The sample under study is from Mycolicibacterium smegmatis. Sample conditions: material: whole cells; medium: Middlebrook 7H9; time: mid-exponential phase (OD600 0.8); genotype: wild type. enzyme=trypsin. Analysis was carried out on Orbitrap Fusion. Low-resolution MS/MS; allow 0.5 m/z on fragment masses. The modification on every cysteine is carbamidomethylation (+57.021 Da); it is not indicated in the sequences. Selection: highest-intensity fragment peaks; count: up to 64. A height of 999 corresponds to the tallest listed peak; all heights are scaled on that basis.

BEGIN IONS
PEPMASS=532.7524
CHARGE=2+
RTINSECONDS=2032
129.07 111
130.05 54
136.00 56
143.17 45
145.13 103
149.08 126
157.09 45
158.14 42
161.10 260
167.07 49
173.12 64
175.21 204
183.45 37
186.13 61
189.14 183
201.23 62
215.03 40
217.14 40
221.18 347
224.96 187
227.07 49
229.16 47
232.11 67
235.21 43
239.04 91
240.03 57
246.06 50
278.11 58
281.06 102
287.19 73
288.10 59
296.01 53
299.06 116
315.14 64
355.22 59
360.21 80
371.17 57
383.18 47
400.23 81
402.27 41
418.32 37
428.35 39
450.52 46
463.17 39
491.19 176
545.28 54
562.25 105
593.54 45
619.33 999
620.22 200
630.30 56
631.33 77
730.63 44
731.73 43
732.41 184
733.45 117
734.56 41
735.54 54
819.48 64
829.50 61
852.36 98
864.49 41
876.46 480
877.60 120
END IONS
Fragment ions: y1 +R = 175.21, y2 +G = 232.11, y3 +Q = 360.21, y4 +M = 491.19, y5 +A = 562.25, y6 +G = 619.33, y7 +L = 732.41, y8 +S = 819.48, y9 +G = 876.46, b2 +GM = 189.14, b3 +G = 246.06, y1-18 = 157.09, y5-17 = 545.28, b4-18 = 315.14, a2 = 161.10, y6 iso1 = 620.22, y9 iso1 = 877.60
Proposed peptide: GMGSLGAMQGR - near certain, 99%
Formula: C41H73N15O14S2 | Error: -0.0 ppm | Explained intensity: 50% | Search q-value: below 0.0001 | Observed mass: 1063.490 Da | Order not shown by the fragments: G1-M2